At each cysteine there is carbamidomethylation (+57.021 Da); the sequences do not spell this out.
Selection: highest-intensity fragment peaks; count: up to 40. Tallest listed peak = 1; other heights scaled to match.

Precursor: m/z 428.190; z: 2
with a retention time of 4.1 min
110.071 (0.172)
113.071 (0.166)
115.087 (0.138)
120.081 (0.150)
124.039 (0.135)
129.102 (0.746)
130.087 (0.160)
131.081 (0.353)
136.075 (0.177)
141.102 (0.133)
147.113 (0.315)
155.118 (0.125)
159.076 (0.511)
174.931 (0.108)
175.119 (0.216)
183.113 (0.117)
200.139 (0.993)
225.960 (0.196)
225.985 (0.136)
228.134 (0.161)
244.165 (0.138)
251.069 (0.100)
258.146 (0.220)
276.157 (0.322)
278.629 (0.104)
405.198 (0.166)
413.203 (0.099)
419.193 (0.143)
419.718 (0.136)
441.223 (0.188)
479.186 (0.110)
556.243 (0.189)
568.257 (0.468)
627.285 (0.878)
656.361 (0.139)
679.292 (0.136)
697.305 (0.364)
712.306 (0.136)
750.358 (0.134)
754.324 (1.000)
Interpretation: TGEYEEK, near certain, 99%
Modified residues: none | Intensity explained: 48% | Backbone bonds with an ion: 6 of 6 | Order not shown by the fragments: none
Matched peaks:
754.324  y6
129.102  y1-18
159.076  b2
568.257  y4
697.305  y5
131.081  a2
276.157  y2
147.113  y1
258.146  y2-18
136.075  imm(Y)
405.198  y3
130.087  y1-17
679.292  y5-18

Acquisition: Biological source: Scophthalmus maximus. Recorded for this sample: material: liver lipid droplets; time: 48 hours post-injection; treatment: PBS injection (control). The enzyme used for digestion was trypsin. Recorded with HCD fragmentation (instrument: Q Exactive HF).